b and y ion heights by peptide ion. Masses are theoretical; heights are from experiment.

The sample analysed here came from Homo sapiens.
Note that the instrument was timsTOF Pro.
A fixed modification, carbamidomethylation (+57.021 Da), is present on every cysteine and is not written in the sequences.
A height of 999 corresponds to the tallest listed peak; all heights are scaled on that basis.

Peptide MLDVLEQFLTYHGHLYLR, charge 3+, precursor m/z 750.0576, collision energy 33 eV
245.132 999 b2
360.159 559 b3
448.248 608 y7^2
451.266 573 y3
459.227 531 b4
572.311 405 b5
580.304 517 y9^2
636.846 622 y10^2
710.380 622 y11^2
758.431 335 y6
774.410 559 y12^2
838.931 140 y13^2
895.473 734 y14^2
895.490 894 y7
945.007 454 y15^2
976.481 545 b8
1002.521 510 y16^2
1058.553 280 y8
1059.062 566 y17^2
1159.601 601 y9

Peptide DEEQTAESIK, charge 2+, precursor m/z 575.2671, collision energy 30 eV
374.119 999 b3
476.271 700 y4
547.309 663 y5
648.356 261 y6
776.415 728 y7
905.457 420 y8

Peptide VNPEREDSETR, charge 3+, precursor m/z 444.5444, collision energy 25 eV
276.167 599 y2
405.209 447 y3
446.710 958 y7^2
492.241 354 y4
559.757 999 y9^2
607.268 110 y5
616.779 493 y10^2
736.311 322 y6

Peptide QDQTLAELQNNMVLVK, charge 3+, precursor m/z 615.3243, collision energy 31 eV
246.181 648 y2
359.265 999 y3
372.151 639 b3
473.199 477 b4
529.805 909 y9^2
586.283 693 b5
589.374 99 y5
657.320 639 b6
703.417 630 y6
786.363 315 b7
817.460 882 y7
899.447 324 b8
945.519 513 y8

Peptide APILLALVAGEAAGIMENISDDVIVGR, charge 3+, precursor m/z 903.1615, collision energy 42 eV
444.293 442 y4
508.349 565 b5
543.361 844 y5
579.386 352 b6
658.388 442 y6
692.471 639 b7
773.415 172 y7
791.539 434 b8
860.447 999 y8
862.576 188 b9
973.531 852 y9
1216.617 491 y11
1247.736 147 b14